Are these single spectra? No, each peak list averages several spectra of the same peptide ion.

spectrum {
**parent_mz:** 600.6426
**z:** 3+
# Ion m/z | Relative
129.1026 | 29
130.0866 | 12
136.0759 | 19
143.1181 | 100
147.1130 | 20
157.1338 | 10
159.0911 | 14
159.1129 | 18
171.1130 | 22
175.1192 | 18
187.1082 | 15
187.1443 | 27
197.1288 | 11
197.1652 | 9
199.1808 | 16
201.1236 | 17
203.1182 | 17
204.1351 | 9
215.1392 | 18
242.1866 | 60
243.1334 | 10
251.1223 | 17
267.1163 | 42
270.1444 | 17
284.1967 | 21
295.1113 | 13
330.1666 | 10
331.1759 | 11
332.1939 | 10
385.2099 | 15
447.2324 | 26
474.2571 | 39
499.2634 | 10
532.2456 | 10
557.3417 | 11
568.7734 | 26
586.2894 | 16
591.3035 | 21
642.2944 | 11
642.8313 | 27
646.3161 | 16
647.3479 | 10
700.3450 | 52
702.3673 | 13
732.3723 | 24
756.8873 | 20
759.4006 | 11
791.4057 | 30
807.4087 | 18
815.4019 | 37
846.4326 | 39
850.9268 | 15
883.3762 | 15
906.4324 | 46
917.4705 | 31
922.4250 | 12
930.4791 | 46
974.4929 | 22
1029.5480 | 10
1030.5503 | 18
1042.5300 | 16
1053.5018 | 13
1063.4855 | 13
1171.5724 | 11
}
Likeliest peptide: VSTLDLENLPRN[Deamidated]DQGK (very strong, 98%)
Formula: C75H126N22O29
Theoretical neutral mass: 1798.9061 Da
Share of listed intensity explained: 26%
Cleavages seen: 11 of 15
Source protein: Asparagine--tRNA ligase (asnS, P0A8M0)
Order not shown by the fragments: N8-L9, P10-D13
Peak identities: 147.1130 y1, 204.1351 y2, 332.1939 y3, 815.4019 y7, 1042.5300 y9, 1171.5724 y10, 586.2894 y10++, 642.8313 y11++, 700.3450 y12++, 756.8873 y13++, 807.4087 y14++, 850.9268 y15++, 187.1082 b2, 129.1026 y1-H2O, 130.0866 y1-NH3, 270.1444 b3-H2O, 159.1129 a2, 330.1666 internal TLD

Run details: The sample was obtained from Escherichia coli. Method used for fragmentation: HCD.